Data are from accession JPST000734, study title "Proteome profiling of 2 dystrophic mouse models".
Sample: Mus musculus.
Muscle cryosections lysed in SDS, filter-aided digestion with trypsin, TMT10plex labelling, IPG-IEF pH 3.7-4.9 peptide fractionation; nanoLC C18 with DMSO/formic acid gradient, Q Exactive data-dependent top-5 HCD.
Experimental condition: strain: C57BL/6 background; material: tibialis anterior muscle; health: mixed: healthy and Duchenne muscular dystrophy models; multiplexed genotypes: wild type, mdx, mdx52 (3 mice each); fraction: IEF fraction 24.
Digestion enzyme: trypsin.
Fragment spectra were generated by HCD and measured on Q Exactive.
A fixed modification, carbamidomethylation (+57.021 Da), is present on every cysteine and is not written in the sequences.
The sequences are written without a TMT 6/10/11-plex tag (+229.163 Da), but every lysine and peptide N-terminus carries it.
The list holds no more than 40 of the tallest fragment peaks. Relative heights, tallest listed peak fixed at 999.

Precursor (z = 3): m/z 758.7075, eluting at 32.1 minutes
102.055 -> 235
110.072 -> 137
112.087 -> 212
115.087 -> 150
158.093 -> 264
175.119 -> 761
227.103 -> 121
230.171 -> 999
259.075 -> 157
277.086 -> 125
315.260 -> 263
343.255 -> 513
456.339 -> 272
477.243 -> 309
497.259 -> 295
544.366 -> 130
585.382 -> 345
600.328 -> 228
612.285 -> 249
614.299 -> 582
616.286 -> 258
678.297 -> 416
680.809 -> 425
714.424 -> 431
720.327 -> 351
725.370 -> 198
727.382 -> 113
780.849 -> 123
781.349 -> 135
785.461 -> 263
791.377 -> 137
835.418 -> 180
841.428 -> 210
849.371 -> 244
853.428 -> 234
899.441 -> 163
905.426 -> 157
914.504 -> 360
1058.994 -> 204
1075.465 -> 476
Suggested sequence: LLEEAEERPEEGGEQSSR
How sure: firm
Alternative assignments: nothing close
Modified residues: only the fixed ones
Elemental formula: C90[13C]4H153N26[15N]O38
Precursor mass error: +1.4 ppm
Backbone bonds with an ion: 12 of 17
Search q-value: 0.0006
Organism: Mus musculus
Measured neutral mass: 2273.101 Da
Order taken from the database: P9-E10, G12-E14, Q15-S17
Assignments: 175.119 = y1, 477.243 = y4, 720.327 = y7, 849.371 = y8, 1075.465 = y10, 616.286 = y11++, 680.809 = y12++, 780.849 = y14++, 343.255 = b1, 456.339 = b2, 585.382 = b3, 714.424 = b4, 785.461 = b5, 914.504 = b6, 600.328 = b8++, 899.441 = b14++, 158.093 = y1-NH3, 315.260 = a1, 227.103 = int(PE), 102.055 = imm(E), 112.087 = imm(R-NH3), 230.171 = cleaved tag, 781.349 = y14++ isotope